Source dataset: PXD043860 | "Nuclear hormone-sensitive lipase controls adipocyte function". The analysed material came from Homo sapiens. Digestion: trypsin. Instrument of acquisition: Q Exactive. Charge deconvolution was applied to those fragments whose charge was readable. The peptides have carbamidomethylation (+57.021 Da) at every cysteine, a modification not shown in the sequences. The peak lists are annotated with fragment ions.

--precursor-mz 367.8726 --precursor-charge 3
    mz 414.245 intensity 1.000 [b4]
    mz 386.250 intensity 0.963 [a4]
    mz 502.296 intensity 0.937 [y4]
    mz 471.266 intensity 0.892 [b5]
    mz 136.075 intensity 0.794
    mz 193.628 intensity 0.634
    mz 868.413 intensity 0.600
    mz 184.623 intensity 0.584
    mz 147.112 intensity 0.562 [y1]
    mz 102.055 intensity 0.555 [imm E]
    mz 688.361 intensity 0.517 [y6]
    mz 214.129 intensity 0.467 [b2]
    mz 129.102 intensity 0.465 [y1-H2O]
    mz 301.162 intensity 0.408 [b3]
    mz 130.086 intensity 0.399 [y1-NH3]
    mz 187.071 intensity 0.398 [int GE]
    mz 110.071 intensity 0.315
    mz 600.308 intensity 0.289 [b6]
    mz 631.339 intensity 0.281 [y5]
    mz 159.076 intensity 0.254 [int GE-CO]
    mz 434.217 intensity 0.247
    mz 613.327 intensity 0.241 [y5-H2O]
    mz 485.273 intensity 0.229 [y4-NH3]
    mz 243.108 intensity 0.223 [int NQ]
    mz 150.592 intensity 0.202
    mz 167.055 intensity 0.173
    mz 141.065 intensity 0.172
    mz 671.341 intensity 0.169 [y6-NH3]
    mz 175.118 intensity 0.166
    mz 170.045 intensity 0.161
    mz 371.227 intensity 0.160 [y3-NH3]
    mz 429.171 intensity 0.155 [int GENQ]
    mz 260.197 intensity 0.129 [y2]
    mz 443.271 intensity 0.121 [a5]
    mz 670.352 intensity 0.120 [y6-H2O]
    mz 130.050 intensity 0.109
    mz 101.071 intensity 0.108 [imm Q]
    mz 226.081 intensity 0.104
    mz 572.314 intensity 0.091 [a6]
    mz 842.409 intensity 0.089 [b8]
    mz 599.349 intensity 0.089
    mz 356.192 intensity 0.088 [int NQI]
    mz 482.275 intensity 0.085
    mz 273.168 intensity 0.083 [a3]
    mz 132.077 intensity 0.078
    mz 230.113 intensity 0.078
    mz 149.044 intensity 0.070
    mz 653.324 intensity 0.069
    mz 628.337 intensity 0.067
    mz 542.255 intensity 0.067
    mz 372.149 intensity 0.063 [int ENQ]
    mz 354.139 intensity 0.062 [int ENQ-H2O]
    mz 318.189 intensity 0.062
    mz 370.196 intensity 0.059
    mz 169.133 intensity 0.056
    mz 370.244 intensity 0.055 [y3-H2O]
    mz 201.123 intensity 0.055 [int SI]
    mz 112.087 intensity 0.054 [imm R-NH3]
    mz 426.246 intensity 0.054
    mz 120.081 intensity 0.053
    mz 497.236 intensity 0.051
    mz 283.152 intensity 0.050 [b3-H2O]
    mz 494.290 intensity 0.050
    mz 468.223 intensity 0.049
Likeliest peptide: RGSIGENQIK
ID confidence: 99%
Modified residues: none | Elemental formula: C45H80N16O16 | Precursor error: +1.9 ppm | Matched intensity: 67% | Bond coverage: 7 of 9 | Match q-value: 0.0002 | Observed mass: 1100.596 Da